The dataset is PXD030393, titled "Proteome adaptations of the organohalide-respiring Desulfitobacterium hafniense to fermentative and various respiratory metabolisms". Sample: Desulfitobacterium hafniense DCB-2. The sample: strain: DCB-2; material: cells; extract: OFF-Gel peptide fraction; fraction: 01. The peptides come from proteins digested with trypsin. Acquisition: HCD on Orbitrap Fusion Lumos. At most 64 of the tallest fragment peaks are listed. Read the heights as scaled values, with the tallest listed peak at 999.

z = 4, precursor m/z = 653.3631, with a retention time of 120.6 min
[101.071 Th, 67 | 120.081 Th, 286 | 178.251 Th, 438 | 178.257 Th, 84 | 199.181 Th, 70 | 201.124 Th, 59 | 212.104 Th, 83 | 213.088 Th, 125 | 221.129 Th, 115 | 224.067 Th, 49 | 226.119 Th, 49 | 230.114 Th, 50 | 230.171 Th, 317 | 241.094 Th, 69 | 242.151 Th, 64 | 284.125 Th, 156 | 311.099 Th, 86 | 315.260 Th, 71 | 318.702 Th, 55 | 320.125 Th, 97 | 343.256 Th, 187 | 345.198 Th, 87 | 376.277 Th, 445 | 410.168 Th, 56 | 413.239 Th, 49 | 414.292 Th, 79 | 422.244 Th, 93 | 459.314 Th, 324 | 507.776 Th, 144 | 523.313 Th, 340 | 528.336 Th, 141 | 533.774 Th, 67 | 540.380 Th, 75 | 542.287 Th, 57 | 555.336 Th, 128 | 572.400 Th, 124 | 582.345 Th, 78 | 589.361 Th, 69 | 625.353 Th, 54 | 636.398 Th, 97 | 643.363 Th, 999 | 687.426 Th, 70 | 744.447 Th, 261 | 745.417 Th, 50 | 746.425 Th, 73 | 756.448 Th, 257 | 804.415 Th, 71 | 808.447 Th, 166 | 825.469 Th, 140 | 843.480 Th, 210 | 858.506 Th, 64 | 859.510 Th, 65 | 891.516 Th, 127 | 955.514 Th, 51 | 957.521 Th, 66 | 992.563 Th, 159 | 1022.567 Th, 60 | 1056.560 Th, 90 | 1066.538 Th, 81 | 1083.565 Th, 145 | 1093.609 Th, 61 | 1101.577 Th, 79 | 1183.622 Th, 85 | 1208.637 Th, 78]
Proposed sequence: (tmt)-LANDLSNGSVLLQTFGDIM(ox)K(tmt)
Match confidence: 99%
Also possible: none found
Mods: a TMT 6/10/11-plex tag on the N-terminus, oxidation on M19 and a TMT 6/10/11-plex tag on K20; Chemical formula: C109[13C]8H194N26[15N]2O36S; Monoisotopic mass: 2609.4140 Da; Mass error: +3.5 ppm; Intensity explained: 69%; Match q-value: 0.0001
Annotated peaks: 101.071 [immonium Q] | 120.081 [immonium F] | 201.124 [internal LS] | 212.104 [internal QT-H2O] | 230.114 [internal QT] | 230.171 [intact tag] | 242.151 [internal LQ] | 315.260 [a1] | 318.702 [y3 2+] | 320.125 [internal FGD] | 343.256 [b1] | 376.277 [y1] | 414.292 [b2] | 459.314 [y2-CH4SO] | 523.313 [y2] | 528.336 [b3] | 572.400 [y3-CH4SO] | 625.353 [b4-H2O] | 636.398 [y3] | 643.363 [b4] | 687.426 [y4-CH4SO] | 744.447 [y5-CH4SO] | 746.425 [y11-H2O 2+] | 756.448 [b5] | 808.447 [y5] | 825.469 [b6-H2O] | 843.480 [b6] | 891.516 [y6-CH4SO] | 955.514 [y6] | 957.521 [b7] | 992.563 [y7-CH4SO] | 1056.560 [y7] | 1083.565 [b9-H2O] | 1101.577 [b9] | 1183.622 [b10-NH3]